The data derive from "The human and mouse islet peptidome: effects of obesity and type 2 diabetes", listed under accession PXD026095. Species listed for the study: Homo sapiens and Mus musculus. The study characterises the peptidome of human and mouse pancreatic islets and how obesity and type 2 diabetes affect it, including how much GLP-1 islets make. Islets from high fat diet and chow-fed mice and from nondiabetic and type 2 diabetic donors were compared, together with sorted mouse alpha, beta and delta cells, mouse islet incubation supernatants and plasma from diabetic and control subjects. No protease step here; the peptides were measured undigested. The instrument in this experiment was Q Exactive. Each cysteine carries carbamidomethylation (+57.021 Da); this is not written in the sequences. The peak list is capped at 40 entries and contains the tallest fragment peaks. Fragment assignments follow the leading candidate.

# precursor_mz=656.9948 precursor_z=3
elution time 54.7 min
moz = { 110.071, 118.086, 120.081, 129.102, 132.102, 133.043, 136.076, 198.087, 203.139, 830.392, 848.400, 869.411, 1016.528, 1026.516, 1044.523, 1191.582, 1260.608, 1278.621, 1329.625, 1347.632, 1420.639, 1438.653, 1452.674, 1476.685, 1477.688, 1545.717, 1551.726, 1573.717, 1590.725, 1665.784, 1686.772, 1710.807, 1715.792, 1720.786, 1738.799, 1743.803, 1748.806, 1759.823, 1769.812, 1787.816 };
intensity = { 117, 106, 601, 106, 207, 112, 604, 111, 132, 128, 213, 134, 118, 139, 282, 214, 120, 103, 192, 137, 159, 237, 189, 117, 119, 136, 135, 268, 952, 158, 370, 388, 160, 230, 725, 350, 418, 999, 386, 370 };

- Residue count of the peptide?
  Peptide length = 17 residues.

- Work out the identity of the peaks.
  132.102 y1, 203.139 y2, 848.400 b7, 1044.523 b9, 1191.582 b10, 1278.621 b11, 1438.653 b12, 1551.726 b13, 1665.784 b14, 1686.772 y15-NH3, 830.392 b7-H2O, 1026.516 b9-H2O, 1260.608 b11-H2O, 1420.639 b12-H2O, 1748.806 b15-H2O, 1016.528 a9, 110.071 Imm-H, 120.081 Imm-F, 133.043 Imm-C(cam), 136.076 Imm-Y

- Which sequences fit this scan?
  HKFYNTGPVFSCLNTAL, probability 99%

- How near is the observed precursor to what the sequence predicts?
  The calculated m/z is 656.9927, so the error is +3.1 ppm.